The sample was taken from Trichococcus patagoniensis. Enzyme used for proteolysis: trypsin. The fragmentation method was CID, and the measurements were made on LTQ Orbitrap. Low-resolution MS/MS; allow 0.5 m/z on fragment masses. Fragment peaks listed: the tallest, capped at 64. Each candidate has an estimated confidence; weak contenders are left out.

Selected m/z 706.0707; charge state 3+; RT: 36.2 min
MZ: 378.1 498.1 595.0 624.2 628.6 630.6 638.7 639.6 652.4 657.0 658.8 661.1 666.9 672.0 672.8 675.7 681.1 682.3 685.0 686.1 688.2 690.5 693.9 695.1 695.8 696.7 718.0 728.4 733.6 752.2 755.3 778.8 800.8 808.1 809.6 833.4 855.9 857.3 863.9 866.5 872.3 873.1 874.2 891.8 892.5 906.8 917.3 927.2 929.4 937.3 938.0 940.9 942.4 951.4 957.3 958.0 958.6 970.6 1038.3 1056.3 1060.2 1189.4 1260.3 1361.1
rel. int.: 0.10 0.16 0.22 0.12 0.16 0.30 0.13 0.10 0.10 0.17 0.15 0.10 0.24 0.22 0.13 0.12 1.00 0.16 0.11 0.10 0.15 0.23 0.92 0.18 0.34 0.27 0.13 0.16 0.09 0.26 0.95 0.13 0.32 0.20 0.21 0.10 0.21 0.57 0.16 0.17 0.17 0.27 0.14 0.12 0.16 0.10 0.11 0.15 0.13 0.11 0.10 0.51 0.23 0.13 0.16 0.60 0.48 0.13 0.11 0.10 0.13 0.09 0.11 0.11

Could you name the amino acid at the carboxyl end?
K, lysine.

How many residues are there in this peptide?
The peptide is 20 residues long.

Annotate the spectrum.
498.1 is b5 | 630.6 is b12(2+) | 681.1 is b13(2+) | 728.4 is y14(2+) | 755.3 is y7 | 866.5 is y16(2+) | 892.5 is b17(2+) | 951.4 is y18(2+)

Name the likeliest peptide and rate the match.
{"LTAVIYGKDVEATPVLLDAK": "99%"}

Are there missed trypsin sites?
1 left uncut: after K8.

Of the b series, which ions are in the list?
b5, b12, b13 and b17.

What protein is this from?
Large ribosomal subunit protein bL25 (rplY, A0A2T5IE17), residues 25 to 44.

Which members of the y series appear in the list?
y7, y14, y16 and y18.